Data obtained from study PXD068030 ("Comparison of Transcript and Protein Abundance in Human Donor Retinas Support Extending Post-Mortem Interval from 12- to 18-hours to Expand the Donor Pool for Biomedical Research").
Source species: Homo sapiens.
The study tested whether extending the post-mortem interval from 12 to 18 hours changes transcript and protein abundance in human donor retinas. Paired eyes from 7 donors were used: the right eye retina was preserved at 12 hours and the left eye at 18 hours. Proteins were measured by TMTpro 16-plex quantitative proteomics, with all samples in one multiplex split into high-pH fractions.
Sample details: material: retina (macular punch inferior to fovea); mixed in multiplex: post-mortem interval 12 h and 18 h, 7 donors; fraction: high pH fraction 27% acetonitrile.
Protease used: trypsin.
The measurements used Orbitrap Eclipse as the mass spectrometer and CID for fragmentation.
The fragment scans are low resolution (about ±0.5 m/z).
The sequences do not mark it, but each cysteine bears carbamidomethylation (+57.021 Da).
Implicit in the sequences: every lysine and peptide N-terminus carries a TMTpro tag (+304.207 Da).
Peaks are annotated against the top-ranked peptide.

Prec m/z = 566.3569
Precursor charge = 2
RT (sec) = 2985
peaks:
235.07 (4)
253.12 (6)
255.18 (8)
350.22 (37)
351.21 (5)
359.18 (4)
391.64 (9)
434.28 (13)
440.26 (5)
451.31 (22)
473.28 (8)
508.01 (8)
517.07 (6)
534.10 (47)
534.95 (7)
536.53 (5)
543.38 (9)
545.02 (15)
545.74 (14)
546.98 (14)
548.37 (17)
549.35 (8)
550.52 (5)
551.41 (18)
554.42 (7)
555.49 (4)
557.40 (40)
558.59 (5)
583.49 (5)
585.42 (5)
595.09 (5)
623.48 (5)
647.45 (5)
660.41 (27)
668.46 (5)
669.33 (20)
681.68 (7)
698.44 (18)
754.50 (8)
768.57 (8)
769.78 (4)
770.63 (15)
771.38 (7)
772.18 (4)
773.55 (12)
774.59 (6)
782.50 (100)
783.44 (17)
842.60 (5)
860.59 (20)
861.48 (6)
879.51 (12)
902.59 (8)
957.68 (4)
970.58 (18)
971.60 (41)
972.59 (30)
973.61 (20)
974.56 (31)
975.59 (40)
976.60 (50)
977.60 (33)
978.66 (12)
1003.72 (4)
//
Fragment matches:
255.18  y2-NH3
350.22  y6++
359.18  y3
434.28  b1
557.40  precursor-H2O++
585.42  y5
660.41  b3
698.44  y6
773.55  b4
774.59  b4 isotope
842.60  b5-H2O
860.59  b5
861.48  b5 isotope
957.68  b6
ID: ELILSPR
Match confidence: 98%
Molecular formula: C45[13C]7H91N11[15N]2O14
Monoisotopic mass: 1130.6984 Da
Precursor error: +0.7 ppm
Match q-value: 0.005
Organism: Homo sapiens
Observed mass: 1130.699 Da
Specificity: one end was not made by the enzyme
Residues the ladder does not order: none